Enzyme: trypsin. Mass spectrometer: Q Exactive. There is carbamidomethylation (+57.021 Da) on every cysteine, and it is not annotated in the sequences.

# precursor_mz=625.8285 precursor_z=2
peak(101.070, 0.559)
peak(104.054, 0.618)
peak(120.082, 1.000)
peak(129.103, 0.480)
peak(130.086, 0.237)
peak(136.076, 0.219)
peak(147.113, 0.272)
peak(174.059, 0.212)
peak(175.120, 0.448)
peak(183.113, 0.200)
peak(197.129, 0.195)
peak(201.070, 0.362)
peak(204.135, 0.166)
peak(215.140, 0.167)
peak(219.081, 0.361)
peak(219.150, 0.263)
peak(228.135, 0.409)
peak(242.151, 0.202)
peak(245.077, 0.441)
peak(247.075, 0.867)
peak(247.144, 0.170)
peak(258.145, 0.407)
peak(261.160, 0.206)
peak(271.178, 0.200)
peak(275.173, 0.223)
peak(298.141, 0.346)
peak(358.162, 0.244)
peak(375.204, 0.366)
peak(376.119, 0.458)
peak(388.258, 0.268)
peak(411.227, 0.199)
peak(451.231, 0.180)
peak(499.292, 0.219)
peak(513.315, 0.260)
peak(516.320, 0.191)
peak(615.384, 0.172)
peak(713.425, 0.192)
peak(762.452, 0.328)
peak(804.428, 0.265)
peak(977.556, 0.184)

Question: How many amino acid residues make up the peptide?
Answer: Its length is 10 residues.

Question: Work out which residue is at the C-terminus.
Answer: Lysine (K)

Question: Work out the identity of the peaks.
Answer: {"147.113": "y1", "275.173": "y2", "388.258": "y3", "516.320": "y4", "615.384": "y5", "762.452": "y6", "247.075": "b2", "376.119": "b3", "129.103": "y1-18", "130.086": "y1-17", "258.145": "y2-17", "499.292": "y4-17", "219.081": "a2", "219.150": "internal-FV-28", "228.135": "internal-VQ", "242.151": "internal-QI", "245.077": "internal-DE", "247.144": "internal-FV", "261.160": "internal-LF", "358.162": "internal-DEL", "375.204": "internal-FVQ", "101.070": "immonium Q", "104.054": "immonium M", "120.082": "immonium F"}

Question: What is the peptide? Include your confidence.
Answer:
  MDELFVQIQK - 0.99

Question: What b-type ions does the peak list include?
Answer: b2 and b3.